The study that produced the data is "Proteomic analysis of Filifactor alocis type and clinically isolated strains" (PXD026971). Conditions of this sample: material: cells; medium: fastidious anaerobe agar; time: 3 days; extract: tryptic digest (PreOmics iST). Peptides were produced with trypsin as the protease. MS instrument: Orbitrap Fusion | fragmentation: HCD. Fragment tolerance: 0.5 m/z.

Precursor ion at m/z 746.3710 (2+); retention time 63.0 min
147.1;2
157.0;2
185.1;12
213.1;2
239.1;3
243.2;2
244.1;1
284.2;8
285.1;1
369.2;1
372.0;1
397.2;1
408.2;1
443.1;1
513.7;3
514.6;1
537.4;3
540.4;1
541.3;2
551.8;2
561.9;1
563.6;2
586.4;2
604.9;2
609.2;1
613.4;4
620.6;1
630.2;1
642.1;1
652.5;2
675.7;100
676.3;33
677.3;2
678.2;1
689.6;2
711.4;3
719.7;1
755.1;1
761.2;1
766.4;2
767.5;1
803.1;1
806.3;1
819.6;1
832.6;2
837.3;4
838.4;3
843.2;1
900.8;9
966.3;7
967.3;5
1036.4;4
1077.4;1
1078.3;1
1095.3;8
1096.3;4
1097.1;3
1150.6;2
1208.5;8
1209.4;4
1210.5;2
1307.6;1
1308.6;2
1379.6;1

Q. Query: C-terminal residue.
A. K, that is, lysine.

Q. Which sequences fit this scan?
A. IAVLEEANDENFK, 99%

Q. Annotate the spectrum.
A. 537.4 y(4), 837.3 y(7), 966.3 y(8), 1095.3 y(9), 1208.5 y(10), 185.1 b(2), 284.2 b(3), 967.3 y(8) isotope, 1096.3 y(9) isotope, 1209.4 y(10) isotope

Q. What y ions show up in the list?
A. y4, y7, y8, y9 and y10.

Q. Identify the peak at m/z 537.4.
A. Peak at m/z 537.4, assigned y(4): the last 4 residues (ENFK), charge 1+.

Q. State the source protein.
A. ABC transporter, substrate-binding protein, family 5 (HMPREF0389_00804, D6GQ29), residues 275 to 287.